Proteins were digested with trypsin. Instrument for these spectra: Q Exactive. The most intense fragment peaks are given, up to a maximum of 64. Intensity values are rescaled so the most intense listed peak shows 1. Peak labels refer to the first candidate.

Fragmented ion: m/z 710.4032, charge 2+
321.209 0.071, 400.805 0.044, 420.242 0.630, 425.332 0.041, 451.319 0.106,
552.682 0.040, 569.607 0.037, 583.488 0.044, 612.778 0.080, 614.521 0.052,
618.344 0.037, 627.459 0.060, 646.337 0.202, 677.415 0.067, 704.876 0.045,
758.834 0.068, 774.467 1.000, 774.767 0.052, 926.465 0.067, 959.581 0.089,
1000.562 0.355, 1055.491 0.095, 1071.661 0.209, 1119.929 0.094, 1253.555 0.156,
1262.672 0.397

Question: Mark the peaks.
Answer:
- y1, 451.319
- y3, 677.415
- y4, 774.467
- y6, 1000.562
- b1, 420.242
- b3, 646.337
- a3, 618.344

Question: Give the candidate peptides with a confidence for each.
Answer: [TMTpro]-DPEPPEK[TMTpro], 90%

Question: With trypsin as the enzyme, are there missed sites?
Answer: Missed cleavages: none.

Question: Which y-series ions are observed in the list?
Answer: y1, y3, y4 and y6.

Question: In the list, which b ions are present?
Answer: b1 and b3.